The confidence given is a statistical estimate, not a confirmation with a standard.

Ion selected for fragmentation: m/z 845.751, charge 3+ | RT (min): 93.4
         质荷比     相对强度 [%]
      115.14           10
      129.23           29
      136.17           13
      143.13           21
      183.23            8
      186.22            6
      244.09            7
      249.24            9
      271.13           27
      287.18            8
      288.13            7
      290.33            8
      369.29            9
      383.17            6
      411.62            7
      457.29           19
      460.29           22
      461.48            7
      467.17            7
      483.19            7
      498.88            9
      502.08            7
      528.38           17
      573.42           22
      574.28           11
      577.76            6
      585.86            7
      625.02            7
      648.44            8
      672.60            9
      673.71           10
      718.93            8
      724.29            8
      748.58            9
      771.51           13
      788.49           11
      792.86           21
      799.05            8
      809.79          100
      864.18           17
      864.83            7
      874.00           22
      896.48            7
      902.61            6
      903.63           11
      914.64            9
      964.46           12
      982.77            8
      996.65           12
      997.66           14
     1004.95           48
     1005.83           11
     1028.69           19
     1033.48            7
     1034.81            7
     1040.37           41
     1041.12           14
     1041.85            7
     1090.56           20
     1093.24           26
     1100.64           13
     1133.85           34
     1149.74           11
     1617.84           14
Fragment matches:
290.33 → y(2) +RD
460.29 → y(4) +GL
573.42 → y(5) +L
287.18 → y(5)^2
672.60 → y(6) +V
902.61 → y(8) +DD
1033.48 → y(9) +M
1090.56 → y(10) +G
1617.84 → y(15)
809.79 → y(15)^2
1004.95 → y(18)^2 +FDK
1040.37 → y(19)^2 +A
143.13 → b(2) +AA
271.13 → b(3) +Q
457.29 → b(4) +W
528.38 → b(5) +A
115.14 → a(2)
136.17 → immonium Y
461.48 → y(4) 13C
574.28 → y(5) 13C
Possible identities:
  AAQWAFDKPPGLYGMDDVLGLRD, confident
Modifications: none
Explained intensity: 47%
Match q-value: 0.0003
Protein match: 4-hydroxy-tetrahydrodipicolinate reductase (dapB, A0A1S1P516)
Position in protein: 245-267
Taxon: Methylorubrum extorquens

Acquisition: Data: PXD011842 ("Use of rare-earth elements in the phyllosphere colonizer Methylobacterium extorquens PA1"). Organism of origin: Methylorubrum extorquens PA1. Sample conditions: strain: PA1; material: bacterial cells. The digesting enzyme was trypsin. The fragmentation method was HCD, and the measurements were made on Orbitrap Fusion. Fragment tolerance: 0.5 m/z.